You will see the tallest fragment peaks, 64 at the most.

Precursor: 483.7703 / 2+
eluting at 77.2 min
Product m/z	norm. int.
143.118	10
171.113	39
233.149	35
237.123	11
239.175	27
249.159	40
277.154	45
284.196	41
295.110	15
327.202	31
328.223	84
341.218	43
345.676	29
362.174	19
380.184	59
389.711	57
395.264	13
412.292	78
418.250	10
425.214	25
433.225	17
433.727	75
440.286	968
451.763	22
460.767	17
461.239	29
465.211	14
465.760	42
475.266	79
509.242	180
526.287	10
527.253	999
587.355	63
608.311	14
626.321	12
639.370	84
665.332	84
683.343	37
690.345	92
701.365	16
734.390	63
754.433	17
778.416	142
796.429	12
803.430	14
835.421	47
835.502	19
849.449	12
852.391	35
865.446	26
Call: VALGVFM(ox)TI
Conf.: confident, 99%
PTMs: oxidation on M7
Calculated monoisotopic mass: 965.5256 Da
Cleavages seen: 6 of 8
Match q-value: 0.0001
Taxon: Homo sapiens
Neutral mass: 965.526 Da
Order not fixed by the main ion series: V1-A2, T8-I9
Annotated peaks: 233.149 is y2 | 380.184 is y3 | 527.253 is y4 | 626.321 is y5 | 683.343 is y6 | 796.429 is y7 | 171.113 is b2 | 284.196 is b3 | 341.218 is b4 | 440.286 is b5 | 587.355 is b6 | 734.390 is b7 | 362.174 is y3-H2O | 509.242 is y4-H2O | 608.311 is y5-H2O | 665.332 is y6-H2O | 778.416 is y7-H2O | 849.449 is y8-H2O | 143.118 is a2 | 412.292 is a5 | 295.110 is internal-FM(ox)
Looks chimeric with: VLPESLPVL (2+, m/z 483.80): 328.223 is y3 | 526.287 is b5 | 639.370 is b6 | 754.433 is y7

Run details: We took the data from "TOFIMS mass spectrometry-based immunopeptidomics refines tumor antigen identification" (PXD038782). In terms of species, the sample is from Homo sapiens. HLA class I and II immunoaffinity purification (W6/32, Tü39, L243); peptides analysed in technical replicates on nanoElute-timsTOF Pro in PASEF mode with CID, or on Ultimate 3000-Orbitrap Fusion Lumos with CID/HCD, 90 min gradient. Sample details: extract: HLA ligand immunoaffinity purification; method: Orbitrap Fusion Lumos DDA. The samples were not digested with a protease. Fragmented using CID.